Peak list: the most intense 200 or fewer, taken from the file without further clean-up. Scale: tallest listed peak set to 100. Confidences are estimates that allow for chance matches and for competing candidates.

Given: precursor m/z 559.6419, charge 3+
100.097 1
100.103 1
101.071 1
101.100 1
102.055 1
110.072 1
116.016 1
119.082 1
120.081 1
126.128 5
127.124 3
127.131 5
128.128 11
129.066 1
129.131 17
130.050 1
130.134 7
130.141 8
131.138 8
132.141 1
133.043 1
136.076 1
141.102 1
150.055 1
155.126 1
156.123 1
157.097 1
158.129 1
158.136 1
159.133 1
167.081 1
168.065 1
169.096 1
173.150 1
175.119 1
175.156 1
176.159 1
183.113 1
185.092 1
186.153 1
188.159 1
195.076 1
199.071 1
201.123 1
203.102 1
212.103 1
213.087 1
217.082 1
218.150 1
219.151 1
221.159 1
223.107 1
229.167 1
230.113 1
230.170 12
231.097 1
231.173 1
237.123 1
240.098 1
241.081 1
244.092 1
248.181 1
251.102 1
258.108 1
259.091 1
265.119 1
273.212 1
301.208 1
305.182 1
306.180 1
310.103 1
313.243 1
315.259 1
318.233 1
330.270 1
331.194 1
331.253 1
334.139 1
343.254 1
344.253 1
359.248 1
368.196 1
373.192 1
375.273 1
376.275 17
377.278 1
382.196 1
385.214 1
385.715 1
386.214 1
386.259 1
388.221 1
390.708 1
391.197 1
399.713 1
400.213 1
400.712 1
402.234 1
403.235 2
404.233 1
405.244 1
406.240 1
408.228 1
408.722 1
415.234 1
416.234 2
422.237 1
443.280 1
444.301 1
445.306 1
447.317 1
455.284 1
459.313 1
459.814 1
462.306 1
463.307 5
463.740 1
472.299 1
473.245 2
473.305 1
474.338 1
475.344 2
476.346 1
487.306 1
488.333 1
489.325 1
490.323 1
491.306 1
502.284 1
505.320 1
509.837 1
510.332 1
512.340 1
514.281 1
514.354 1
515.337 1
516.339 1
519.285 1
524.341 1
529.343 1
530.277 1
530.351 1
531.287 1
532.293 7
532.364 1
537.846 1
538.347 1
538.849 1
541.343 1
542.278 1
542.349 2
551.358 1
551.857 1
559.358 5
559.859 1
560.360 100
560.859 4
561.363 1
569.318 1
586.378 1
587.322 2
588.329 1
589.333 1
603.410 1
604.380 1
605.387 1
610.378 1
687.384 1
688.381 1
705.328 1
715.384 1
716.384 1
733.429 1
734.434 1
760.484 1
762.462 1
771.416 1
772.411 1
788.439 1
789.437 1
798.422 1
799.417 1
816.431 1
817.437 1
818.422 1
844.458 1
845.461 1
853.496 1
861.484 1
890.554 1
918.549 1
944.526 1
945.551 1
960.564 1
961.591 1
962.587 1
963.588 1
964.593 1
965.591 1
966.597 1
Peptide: [TMT6plex]-IEDQTQEEVK[TMT6plex] 0.99
PTMs: a TMT 6/10/11-plex tag on the N-terminus and a TMT 6/10/11-plex tag on K10
Calculated mass: 1675.9034 Da
Precursor mass error: +0.3 ppm
Explained intensity: 39%
Bond coverage: 8 of 9
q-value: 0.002
From protein: Secretogranin-2 (SCG2, A0A8I3NTU0)
Observed mass: 1675.904 Da
Residues whose order the peaks leave open: none
Ions assigned:
376.275,y1
475.344,y2
733.429,y4
861.484,y5
343.254,b1
472.299,b2
587.322,b3
715.384,b4
816.431,b5
359.248,y1-NH3
586.378,y3-H2O
844.458,y5-NH3
944.526,y6-H2O
569.318,b3-H2O
798.422,b5-H2O
315.259,a1
444.301,a2
687.384,a4
788.439,a5
101.071,imm. Q
102.055,imm. E
230.170,cleaved tag
126.128,reporter ion
127.124,reporter ion
127.131,reporter ion
128.128,reporter ion
129.131,reporter ion
130.134,reporter ion
130.141,reporter ion
131.138,reporter ion
132.141,reporter ion iso1
231.173,cleaved tag iso1
377.278,y1 iso1
473.305,b2 iso1
476.346,y2 iso1
588.329,b3 iso1
589.333,b3 iso2
688.381,a4 iso1
716.384,b4 iso1
734.434,y4 iso1
789.437,a5 iso1
817.437,b5 iso1
845.461,y5-NH3 iso1

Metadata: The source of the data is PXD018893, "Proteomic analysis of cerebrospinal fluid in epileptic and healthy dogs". Origin (species): Canis lupus familiaris. Protein digestion was performed with trypsin. The instrument used was Q Exactive Plus.